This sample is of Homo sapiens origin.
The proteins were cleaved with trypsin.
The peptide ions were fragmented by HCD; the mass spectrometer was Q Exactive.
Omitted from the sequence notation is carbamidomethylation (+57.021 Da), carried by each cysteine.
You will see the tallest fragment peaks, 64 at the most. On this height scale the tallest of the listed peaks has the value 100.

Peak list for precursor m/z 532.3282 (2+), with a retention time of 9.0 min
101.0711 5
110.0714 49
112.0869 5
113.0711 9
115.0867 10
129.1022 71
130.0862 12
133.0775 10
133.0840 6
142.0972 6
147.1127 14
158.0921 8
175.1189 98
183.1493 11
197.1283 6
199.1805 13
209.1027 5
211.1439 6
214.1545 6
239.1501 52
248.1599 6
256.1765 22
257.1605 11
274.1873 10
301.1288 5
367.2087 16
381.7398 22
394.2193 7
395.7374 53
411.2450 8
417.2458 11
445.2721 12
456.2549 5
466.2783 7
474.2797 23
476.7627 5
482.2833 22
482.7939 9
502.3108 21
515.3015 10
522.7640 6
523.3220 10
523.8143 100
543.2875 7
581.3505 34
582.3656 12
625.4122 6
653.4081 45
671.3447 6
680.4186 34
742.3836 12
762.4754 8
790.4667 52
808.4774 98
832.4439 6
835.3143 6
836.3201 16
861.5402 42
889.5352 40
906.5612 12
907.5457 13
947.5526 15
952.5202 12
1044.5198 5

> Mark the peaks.
m/z 175.1189: y1 +R
m/z 274.1873: y2 +V
m/z 411.2450: y3 +H
m/z 482.2833: y4 +A
m/z 581.3505: y5 +V
m/z 680.4186: y6 +V
m/z 808.4774: y7 +Q
m/z 482.7939: y8^2 +R
m/z 256.1765: b2 +VR
m/z 582.3656: b5 +QVV
m/z 653.4081: b6 +A
m/z 790.4667: b7 +H
m/z 395.7374: b7^2
m/z 889.5352: b8 +V
m/z 445.2721: b8^2
m/z 158.0921: y1-17
m/z 257.1605: y2-17
m/z 394.2193: y3-17
m/z 947.5526: y8-17
m/z 474.2797: y8-17^2
m/z 239.1501: b2-17
m/z 367.2087: b3-17
m/z 466.2783: b4-17
m/z 625.4122: a6
m/z 762.4754: a7
m/z 861.5402: a8
m/z 523.3220: precursor-18^2
m/z 523.8143: precursor-17^2
m/z 209.1027: internal AH
m/z 101.0711: immonium Q
m/z 110.0714: immonium H
m/z 112.0869: immonium R-17

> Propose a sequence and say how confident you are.
  VRQVVAHVR	0.99

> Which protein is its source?
Protein PML (PML, P29590), residues 283 to 291.